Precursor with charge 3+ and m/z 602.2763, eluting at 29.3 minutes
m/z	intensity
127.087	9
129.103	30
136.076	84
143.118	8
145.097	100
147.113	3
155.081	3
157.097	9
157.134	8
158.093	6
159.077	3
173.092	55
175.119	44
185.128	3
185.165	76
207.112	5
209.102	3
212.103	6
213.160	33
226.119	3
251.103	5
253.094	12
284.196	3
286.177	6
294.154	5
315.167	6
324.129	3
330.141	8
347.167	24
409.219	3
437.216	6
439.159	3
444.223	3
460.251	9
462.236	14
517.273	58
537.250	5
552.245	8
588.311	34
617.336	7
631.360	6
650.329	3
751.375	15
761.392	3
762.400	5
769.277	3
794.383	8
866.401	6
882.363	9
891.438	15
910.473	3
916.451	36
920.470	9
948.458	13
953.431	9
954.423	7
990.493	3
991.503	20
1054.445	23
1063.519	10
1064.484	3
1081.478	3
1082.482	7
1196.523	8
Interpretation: TALADHDQSDYAGLGDR
Estimated confidence: firm
Elemental formula: C74H113N23O30
Theoretical neutral mass: 1803.8024 Da
Error: +2.6 ppm
Bonds covered: 11 of 16
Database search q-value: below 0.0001
Order taken from the database: T1-A2, A4-H6, D7-Q8, G15-D16
Fragment annotation: 175.12 is y1 | 347.17 is y3 | 460.25 is y4 | 517.27 is y5 | 588.31 is y6 | 751.38 is y7 | 866.40 is y8 | 953.43 is y9 | 1196.52 is y11 | 173.09 is b2 | 286.18 is b3 | 1054.45 is b10 | 158.09 is y1-NH3 | 330.14 is y3-NH3 | 155.08 is b2-H2O | 145.10 is a2 | 157.13 is AL-CO internal | 185.13 is AL internal | 253.09 is DH internal | 324.13 is ADH internal | 437.22 is LADH internal | 439.16 is ADHD internal | 136.08 is immonium Y
Further peaks fit a co-eluting peptide: VGVGPGSIC(+57.02)TTR/2 at m/z 602.31, with 157.10 is b2 | 650.33 is y5 | 794.38 is y7 | 891.44 is y8 | 948.46 is y9

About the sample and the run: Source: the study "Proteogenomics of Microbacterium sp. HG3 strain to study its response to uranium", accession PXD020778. organism=Microbacterium sp. Protease for the digest: trypsin. Instrument | Q Exactive HF.